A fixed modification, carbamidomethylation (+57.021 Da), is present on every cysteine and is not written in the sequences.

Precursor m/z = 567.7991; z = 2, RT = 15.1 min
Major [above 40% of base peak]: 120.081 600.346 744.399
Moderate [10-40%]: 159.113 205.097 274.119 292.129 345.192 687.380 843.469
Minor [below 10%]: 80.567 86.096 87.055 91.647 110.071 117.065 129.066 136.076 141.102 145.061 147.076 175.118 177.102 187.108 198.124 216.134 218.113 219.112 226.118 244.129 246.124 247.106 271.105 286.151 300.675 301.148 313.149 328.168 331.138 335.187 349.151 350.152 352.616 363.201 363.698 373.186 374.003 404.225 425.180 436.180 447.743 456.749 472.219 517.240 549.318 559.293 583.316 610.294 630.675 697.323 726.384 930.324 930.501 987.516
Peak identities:
y7+ 744.399
Imm-F 120.081
y5+ 600.346
b3-H2O+ 274.119
b2+ 205.097
b3+ 292.129
y6+ 687.380
internal-SV-CO 159.113
y8+ 843.469
y1+ 175.118
b4-H2O+ 373.186
internal-GSV-H2O 226.118
y9+ 930.501
internal-SV 187.108
y10+ 987.516
a2+ 177.102
y5++ 300.675
y7-H2O+ 726.384
y3+ 404.225
y9-H2O++ 456.749
y6-H2O++ 335.187
y5-NH3+ 583.316
internal-GS 145.061
y7-H2O++ 363.698
b6-H2O+ 517.240
internal-GSV 244.129
internal-GS-CO 117.065
internal-GSVG 301.148
y2-NH3+ 286.151
Sequences that fit:
1. FGSVGSPVTQR, confident
PTMs: none | Elemental formula: C49H79N15O16 | Calculated monoisotopic mass: 1133.5829 Da | Error: +0.6 ppm | Residues the ladder does not order: P7-V8, T9-Q10

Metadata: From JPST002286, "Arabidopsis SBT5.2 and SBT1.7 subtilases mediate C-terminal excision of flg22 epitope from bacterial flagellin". The study sought Arabidopsis apoplastic proteases that cleave bacterial flagellin at the C-terminus of the flg22 epitope. Proteins secreted into submerged culture medium were separated by native two-dimensional electrophoresis, active gel pieces were found with a fluorescence-quenching substrate and identified by in-gel digestion proteomics. Flagellin digests made with medium from wild-type and subtilase mutant plants were compared, and the leaf apoplast proteome was compared with the submerged culture medium proteome. Sample conditions: organism: Arabidopsis thaliana; strain: Columbia; material: native 2D gel piece of submerged culture medium; genotype: wild type; medium: B5 liquid medium with 1% sucrose; extract: in-gel Lys-C/trypsin digest. Digestion was done with trypsin. The measurements used Q Exactive as the mass spectrometer and HCD for fragmentation.